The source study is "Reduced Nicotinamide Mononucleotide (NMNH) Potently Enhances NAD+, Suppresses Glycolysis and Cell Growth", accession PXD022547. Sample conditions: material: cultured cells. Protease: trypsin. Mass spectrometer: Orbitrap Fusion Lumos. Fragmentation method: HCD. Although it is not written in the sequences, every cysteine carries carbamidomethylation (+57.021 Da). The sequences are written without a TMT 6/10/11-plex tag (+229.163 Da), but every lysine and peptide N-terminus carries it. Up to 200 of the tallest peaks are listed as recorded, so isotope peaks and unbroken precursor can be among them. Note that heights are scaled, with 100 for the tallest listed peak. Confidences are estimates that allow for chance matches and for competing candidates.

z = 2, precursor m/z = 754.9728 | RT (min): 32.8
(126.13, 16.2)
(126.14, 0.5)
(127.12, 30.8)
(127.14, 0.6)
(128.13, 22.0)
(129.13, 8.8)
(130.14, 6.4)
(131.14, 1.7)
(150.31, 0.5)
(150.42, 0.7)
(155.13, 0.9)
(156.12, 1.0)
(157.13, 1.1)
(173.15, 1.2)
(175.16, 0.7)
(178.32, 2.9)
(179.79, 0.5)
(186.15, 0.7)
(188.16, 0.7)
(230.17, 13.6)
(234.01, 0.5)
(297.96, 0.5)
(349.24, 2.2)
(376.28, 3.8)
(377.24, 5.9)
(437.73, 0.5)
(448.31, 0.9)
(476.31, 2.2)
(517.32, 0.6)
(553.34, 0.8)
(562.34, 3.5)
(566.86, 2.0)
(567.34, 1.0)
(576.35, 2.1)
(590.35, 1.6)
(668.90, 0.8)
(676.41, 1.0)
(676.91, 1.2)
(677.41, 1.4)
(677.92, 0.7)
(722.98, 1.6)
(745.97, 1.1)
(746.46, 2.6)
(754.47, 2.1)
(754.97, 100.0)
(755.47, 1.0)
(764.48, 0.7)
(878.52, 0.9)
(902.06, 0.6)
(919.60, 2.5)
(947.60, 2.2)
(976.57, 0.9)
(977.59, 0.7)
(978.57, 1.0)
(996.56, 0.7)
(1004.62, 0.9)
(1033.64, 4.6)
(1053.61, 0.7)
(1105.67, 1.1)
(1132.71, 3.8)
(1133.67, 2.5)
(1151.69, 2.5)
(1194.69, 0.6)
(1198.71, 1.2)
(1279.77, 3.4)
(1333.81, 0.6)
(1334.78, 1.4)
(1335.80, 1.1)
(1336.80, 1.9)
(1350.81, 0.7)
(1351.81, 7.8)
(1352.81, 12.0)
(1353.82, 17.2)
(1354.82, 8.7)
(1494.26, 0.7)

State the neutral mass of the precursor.
1507.931 Da, which is the difference m/z − 1.00728 multiplied by 2.

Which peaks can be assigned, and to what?
- y1 +K, 376.28
- y3 +GE, 562.34
- y4 +K, 919.60
- y5 +N, 1033.64
- y5(2+), 517.32
- y6 +V, 1132.71
- y6(2+), 566.86
- b1 +F, 377.24
- b2 +V, 476.31
- b3 +N, 590.35
- b4 +K, 947.60
- b6 +GE, 1133.67
- b6(2+), 567.34
- a1, 349.24
- a2, 448.31
- a6, 1105.67
- parent-H2O(2+), 745.97
- parent-NH3(2+), 746.46
- parent(2+), 754.97
- whole tag, 230.17
- reporter ion, 126.13
- reporter ion, 127.12
- reporter ion, 128.13
- reporter ion, 129.13
- reporter ion, 130.14
- reporter ion, 131.14
- parent(2+) iso1, 755.47

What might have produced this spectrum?
1. FVNKGEK (confident, 99%)

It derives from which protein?
H/ACA ribonucleoprotein complex subunit 2 (NHP2, Q9NX24), residues 70 to 76.

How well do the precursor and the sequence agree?
Theoretical m/z = 754.9738, thus error = -1.4 ppm.